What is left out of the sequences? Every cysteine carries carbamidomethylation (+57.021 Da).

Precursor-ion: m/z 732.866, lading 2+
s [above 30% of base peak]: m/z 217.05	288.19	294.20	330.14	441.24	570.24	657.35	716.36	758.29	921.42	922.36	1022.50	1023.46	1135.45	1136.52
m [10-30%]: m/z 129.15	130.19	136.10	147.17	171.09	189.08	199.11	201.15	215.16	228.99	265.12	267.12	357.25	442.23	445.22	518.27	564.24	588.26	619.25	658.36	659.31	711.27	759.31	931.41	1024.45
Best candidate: TDILTYTSEFFK, 0.99
PTMs: none
Chemical formula: C69H101N13O22
Matched intensity: 58%
Protein match: Peptidase S15 (Tery_0437, Q119C8)
Residues: 407-418
Identified fragments:
129.15: y(1)-H2O
136.10: Imm-Y
147.17: y(1)
189.08: a(2)
199.11: b(2)-H2O
217.05: b(2)
294.20: y(2)
330.14: b(3)
441.24: y(3)
570.24: y(4)
657.35: y(5)
758.29: y(6)
759.31: y(6) 13C
921.42: y(7)
922.36: y(7) 13C
1022.50: y(8)
1135.45: y(9)
1136.52: y(9) 13C

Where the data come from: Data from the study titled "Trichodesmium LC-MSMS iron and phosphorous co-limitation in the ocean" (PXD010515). Organism of origin: Trichodesmium erythraeum IMS101. Cleavage enzyme: trypsin. Spectra were acquired on Orbitrap Fusion. The fragment scans are low resolution (about ±0.5 m/z).